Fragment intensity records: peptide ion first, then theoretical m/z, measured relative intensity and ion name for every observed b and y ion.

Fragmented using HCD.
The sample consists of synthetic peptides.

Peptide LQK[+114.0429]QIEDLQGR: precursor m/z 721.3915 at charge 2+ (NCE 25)
175.119 [0.070] = y1
232.140 [0.260] = y2
242.150 [0.340] = b2
360.199 [0.120] = y3
473.283 [0.150] = y4
484.288 [0.480] = b3
588.310 [0.250] = y5
600.820 [1.000] = y9++
612.346 [0.130] = b4
664.849 [0.280] = y10++
717.353 [0.580] = y6
725.430 [0.210] = b5
830.437 [0.540] = y7
854.473 [0.050] = b6
958.495 [0.600] = y8
969.500 [0.140] = b7
1082.584 [0.090] = b8
1200.633 [0.640] = y9
1210.643 [0.130] = b9

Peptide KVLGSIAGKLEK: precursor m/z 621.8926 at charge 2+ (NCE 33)
147.113 [0.151] = y1
228.171 [0.151] = b2
276.155 [0.096] = y2
341.255 [0.096] = b3
389.239 [0.110] = y3
398.276 [0.027] = b4
451.769 [0.027] = y9++
484.319 [0.027] = b10++
485.308 [0.027] = b5
508.311 [0.082] = y10++
517.334 [0.068] = y4
548.840 [0.041] = b11++
557.845 [0.055] = y11++
574.356 [0.219] = y5
598.392 [0.055] = b6
645.393 [0.274] = y6
669.429 [0.055] = b7
726.451 [0.055] = b8
758.477 [0.110] = y7
845.509 [0.137] = y8
854.546 [0.068] = b9
902.531 [0.589] = y9
967.630 [0.055] = b10
1015.615 [1.000] = y10
1096.672 [0.082] = b11
1114.683 [0.301] = y11

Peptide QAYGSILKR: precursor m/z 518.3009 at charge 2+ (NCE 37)
175.119 [0.580] = y1
200.103 [0.180] = b2
265.195 [0.020] = y4++
303.214 [0.170] = y2
308.711 [0.060] = y5++
337.221 [0.150] = y6++
363.166 [0.050] = b3
416.298 [0.350] = y3
418.753 [0.130] = y7++
454.272 [0.040] = y8++
529.382 [0.240] = y4
616.414 [0.280] = y5
673.436 [1.000] = y6
836.499 [0.930] = y7
907.536 [0.180] = y8

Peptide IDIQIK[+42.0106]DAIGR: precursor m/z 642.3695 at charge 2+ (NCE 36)
175.119 [0.100] = y1
229.118 [0.420] = b2
232.140 [0.240] = y2
342.202 [0.140] = b3
345.224 [0.080] = y3
351.201 [0.030] = y6++
407.743 [0.030] = y7++
416.262 [0.520] = y4
470.261 [0.200] = b4
531.289 [0.420] = y5
583.345 [0.030] = b5
701.394 [0.890] = y6
814.478 [1.000] = y7
942.537 [0.520] = y8
1055.621 [0.180] = y9
1170.648 [0.220] = y10

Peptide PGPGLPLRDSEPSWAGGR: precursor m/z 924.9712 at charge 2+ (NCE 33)
155.081 [0.129] = b2
175.119 [0.229] = y1
289.162 [0.100] = y3
309.156 [0.214] = b4
360.199 [0.100] = y4
422.240 [0.371] = b5
546.278 [0.043] = y5
652.336 [0.029] = b13++
714.355 [0.200] = y13++
730.363 [1.000] = y7
788.478 [0.100] = b8
847.934 [0.157] = y16++
859.406 [0.029] = y8
876.445 [0.157] = y17++
903.505 [0.529] = b9
946.438 [0.586] = y9
1061.465 [0.157] = y10
1119.579 [0.643] = b11
1303.664 [0.071] = b13

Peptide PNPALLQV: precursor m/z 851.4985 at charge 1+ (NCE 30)
212.103 [0.750] = b2
246.145 [0.140] = y2
309.156 [0.170] = b3
380.193 [1.000] = b4
493.277 [0.780] = b5
606.361 [0.440] = b6
640.403 [0.600] = y6
734.420 [0.200] = b7

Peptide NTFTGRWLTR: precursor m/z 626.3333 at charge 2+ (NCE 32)
175.119 [1.000] = y1
216.098 [0.520] = b2
276.167 [0.120] = y2
389.251 [0.100] = y3
394.730 [0.060] = y6++
445.254 [0.100] = y7++
518.788 [0.140] = y8++
569.312 [0.120] = y9++
575.330 [0.340] = y4
677.337 [0.190] = b6
976.500 [0.240] = b8
1077.548 [0.310] = b9

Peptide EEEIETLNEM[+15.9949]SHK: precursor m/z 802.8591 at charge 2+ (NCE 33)
147.113 [0.125] = y1
259.092 [0.734] = b2
284.172 [0.188] = y2
371.204 [0.188] = y3
388.135 [1.000] = b3
488.232 [0.078] = y8++
501.219 [0.188] = b4
518.239 [0.141] = y4
552.753 [0.062] = y9++
609.295 [0.125] = y10++
647.282 [0.172] = y5
673.816 [0.125] = y11++
731.309 [0.078] = b6
761.325 [0.578] = y6
874.409 [0.453] = y7
975.456 [0.906] = y8
1087.479 [0.172] = b9
1104.499 [0.922] = y9
1217.583 [0.250] = y10
1346.626 [0.094] = y11

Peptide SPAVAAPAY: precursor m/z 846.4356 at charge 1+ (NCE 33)
182.081 [0.040] = y1
185.092 [0.200] = b2
253.118 [0.130] = y2
256.129 [1.000] = b3
350.171 [0.870] = y3
355.198 [0.500] = b4
421.208 [0.200] = y4
426.235 [0.770] = b5
497.272 [0.310] = b6
594.325 [0.020] = b7
665.362 [0.010] = b8

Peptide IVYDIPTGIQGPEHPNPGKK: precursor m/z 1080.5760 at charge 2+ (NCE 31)
147.113 [0.030] = y1
213.160 [0.620] = b2
376.223 [0.050] = b3
429.282 [0.260] = y4
491.250 [0.850] = b4
543.325 [0.040] = y5
604.334 [0.110] = b5
640.378 [0.410] = y6
679.862 [0.060] = y13++
730.386 [0.020] = y14++
777.437 [0.110] = y7
778.913 [0.690] = y15++
835.455 [0.200] = y16++
859.456 [0.040] = b8
892.968 [0.020] = y17++
974.500 [0.120] = y18++
1003.532 [0.090] = y9
1060.553 [0.240] = y10
1157.620 [0.020] = b11
1188.612 [0.090] = y11
1301.696 [0.050] = y12
1358.718 [0.090] = y13
1459.765 [0.080] = y14
1520.774 [0.060] = b14
1556.818 [1.000] = y15
1669.902 [0.030] = y16
1947.992 [0.040] = y18

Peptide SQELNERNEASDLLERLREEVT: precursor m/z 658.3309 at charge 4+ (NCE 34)
120.066 [0.024] = y1
216.098 [0.265] = b2
345.140 [0.072] = b3
451.756 [0.036] = y7++
629.362 [0.241] = y10++
644.004 [0.048] = y16+++
686.875 [0.012] = y11++
687.019 [0.060] = y17+++
725.033 [0.217] = y18+++
730.391 [0.084] = y12++
746.404 [0.012] = y6
762.728 [0.374] = y19+++
765.910 [0.084] = y13++
805.742 [1.000] = y20+++
830.431 [0.024] = y14++
837.753 [0.012] = b21+++
848.428 [0.036] = y21+++
887.453 [0.036] = y15++